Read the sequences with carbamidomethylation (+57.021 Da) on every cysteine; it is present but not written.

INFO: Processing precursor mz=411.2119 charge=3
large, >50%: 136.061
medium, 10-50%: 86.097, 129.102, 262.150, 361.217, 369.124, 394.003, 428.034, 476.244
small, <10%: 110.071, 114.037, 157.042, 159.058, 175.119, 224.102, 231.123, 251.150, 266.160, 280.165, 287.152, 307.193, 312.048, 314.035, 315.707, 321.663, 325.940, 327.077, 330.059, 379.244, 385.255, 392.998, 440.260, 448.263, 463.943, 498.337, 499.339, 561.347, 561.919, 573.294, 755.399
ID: KHLLS[Phospho]PDVSR 99%
Formula: C50H87N16O18P
Theoretical neutral mass: 1230.6122 Da
Share of listed intensity explained: 29%
Neutral mass: 1230.614 Da
Residues whose order the peaks leave open: K1-H2, L4-S5
Fragment matches: 175.119 y1, 262.150 y2, 361.217 y3, 476.244 y4, 573.294 y5, 287.152 y5++, 266.160 b2, 379.244 b3, 321.663 y6-H3PO4++, 755.399 y7-H3PO4, 561.347 b5-H3PO4, 86.097 immonium L/I, 110.071 immonium H

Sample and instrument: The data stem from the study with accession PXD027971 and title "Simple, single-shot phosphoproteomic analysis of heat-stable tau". The study covers Macaca mulatta and Rattus norvegicus. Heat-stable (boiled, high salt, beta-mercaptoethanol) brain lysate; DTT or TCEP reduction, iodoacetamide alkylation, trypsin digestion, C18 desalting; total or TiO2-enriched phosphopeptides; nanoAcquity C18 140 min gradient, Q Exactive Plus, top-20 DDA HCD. Digestion of the proteins employed trypsin.